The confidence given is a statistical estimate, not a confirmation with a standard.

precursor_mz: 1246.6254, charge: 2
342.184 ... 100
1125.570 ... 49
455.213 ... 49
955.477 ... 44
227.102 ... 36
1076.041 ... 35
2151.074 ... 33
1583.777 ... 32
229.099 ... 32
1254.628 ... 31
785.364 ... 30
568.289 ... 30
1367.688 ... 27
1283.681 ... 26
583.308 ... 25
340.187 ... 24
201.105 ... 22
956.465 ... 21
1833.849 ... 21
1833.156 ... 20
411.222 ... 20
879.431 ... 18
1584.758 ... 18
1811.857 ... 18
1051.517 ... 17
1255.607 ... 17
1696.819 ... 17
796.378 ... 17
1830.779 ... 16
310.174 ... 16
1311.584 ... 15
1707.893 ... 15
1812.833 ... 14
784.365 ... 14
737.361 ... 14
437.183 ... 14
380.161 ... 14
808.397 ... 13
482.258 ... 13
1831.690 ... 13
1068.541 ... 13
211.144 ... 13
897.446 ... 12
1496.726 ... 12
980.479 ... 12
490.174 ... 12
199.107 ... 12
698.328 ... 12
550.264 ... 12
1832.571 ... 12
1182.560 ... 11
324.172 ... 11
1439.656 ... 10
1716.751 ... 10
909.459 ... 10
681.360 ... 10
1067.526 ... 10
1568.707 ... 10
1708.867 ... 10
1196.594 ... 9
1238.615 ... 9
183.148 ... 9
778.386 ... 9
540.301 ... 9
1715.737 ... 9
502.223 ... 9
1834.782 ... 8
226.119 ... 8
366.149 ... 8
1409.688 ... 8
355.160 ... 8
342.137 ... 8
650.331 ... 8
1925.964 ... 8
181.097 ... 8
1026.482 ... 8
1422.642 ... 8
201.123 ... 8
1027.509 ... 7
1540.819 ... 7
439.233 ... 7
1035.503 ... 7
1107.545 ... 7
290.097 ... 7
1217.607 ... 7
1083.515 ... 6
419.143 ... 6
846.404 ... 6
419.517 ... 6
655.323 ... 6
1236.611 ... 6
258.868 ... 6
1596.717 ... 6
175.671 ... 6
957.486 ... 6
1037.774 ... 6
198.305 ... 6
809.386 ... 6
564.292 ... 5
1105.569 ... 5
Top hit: MPIPELDLSELEGLGLSDTATYK
Conf.: 99%
Share of listed intensity explained: 60%
Backbone bonds with an ion: 19 of 22
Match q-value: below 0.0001
Organism: Homo sapiens
Explained peaks: 342.18 b3, 1125.57 b10, 455.21 internal PELD, 955.48 y9, 227.10 internal PE, 1076.04 y20++, 2151.07 y20, 1583.78 y15, 229.10 b2, 1254.63 y12, 785.36 y7, 568.29 b5, 1367.69 b12, 583.31 y5, 340.19 internal IPE, 201.11 a2, 411.22 y3, 1811.86 y17, 1051.52 y10-NH3, 796.38 b7, 310.17 y2, 1707.89 b16, 482.26 y4, 1068.54 y10, 211.14 internal PI, 897.45 y17-H2O++, 1496.73 y14, 199.11 internal PE-CO, 698.33 y6, 550.26 b5-H2O, 324.17 b3-H2O, 909.46 b8, 681.36 b6, 1067.53 y20-NH3++, 1238.62 b11, 183.15 internal PI-CO, 778.39 b7-H2O, 201.12 internal LS, 1027.51 y19++, 439.23 b4, 1107.55 b10-H2O, 655.32 internal PELDLS, 1236.61 y12-H2O
Apparently also in the isolation window: LCYVALDFEQEMATAASSSSLEK (2+, m/z 1247.08): 380.16 b3, 650.33 y6, 737.36 y7, 808.40 y8, 980.48 y10, 1182.56 y12, 1311.58 b11, 1439.66 y14, 1568.71 y15

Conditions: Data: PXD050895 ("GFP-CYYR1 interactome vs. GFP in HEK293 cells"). organism=Homo sapiens. Sample details: strain: HEK293; material: cell lysate; extract: GFP-Trap affinity pull-down. Protease: trypsin. MS/MS on Q Exactive HF-X, fragmentation by HCD.